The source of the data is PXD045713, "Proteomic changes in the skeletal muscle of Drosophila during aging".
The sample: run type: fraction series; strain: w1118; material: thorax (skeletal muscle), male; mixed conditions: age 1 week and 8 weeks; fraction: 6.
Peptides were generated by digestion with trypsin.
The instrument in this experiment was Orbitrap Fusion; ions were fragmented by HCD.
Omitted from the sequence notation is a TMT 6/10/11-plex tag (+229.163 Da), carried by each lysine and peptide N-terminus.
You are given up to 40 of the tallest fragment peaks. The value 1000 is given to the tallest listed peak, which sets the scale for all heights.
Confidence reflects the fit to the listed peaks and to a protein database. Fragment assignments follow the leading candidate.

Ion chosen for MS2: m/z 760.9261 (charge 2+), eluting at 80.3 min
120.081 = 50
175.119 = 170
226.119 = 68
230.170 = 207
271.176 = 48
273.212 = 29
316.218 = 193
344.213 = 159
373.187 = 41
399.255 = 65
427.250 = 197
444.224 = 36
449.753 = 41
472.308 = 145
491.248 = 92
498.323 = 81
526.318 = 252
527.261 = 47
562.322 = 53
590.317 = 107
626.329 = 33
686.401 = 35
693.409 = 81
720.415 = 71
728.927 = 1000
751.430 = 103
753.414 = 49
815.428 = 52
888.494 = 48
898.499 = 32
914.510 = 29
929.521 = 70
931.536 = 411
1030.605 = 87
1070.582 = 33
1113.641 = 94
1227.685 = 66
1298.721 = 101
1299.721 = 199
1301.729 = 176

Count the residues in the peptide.
Residues: 11.

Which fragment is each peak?
y1 +R (175.119); y8 (931.536); y9 +V (1030.605); b1 +N (344.213); b2 +M(+15.99) (491.248); b3 +V (590.317); b5 +PQ (815.428); y2-NH3 (271.176); y8-NH3 (914.510); y10-CH4SO (1113.641); b2-CH4SO (427.250); b3-CH4SO (526.318); b5-CH4SO (751.430); b6-CH4SO (898.499); b8-CH4SO (1070.582); a1 (316.218); a3 (562.322); prec-CH4SO++ (728.927); internal PQF (373.187); internal PQFA (444.224); immonium F (120.081); whole tag (230.170)

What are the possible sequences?
NM(+15.99)VPQFATVIR (99%)

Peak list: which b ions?
b1, b2, b3 and b5.